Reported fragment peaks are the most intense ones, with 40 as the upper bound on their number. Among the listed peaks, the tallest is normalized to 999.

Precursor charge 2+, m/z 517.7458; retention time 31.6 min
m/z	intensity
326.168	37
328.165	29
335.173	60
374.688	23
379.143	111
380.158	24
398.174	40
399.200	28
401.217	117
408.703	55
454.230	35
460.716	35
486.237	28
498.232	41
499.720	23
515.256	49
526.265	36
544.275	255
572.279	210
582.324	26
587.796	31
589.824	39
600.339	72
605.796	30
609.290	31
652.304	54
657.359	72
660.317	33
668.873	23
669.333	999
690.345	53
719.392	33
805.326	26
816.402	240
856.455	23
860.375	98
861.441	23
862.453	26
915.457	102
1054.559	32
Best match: SMFPGNPER (very high, 99%)
PTMs: none
Elemental formula: C44H67N13O14S
Theoretical neutral mass: 1033.4651 Da
Backbone bonds with an ion: 6 of 8
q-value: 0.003
Peptide ends: one end was not made by the enzyme
Matched peaks:
ion	m/z
y6-H2O^2+	326.168
y6^2+	335.173
y3	401.217
y7^2+	408.703
y4-NH3	498.232
y4	515.256
y5	572.279
y6-NH3	652.304
y6	669.333
y7	816.402
b8	860.375

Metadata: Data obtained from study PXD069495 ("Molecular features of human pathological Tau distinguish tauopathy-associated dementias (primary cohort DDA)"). Sample organism: Homo sapiens. Sample details: material: cerebral cortex; clinical group: Alzheimer disease; extract: sarkosyl-insoluble fraction. Digestion: trypsin. Which instrument? timsTOF Pro.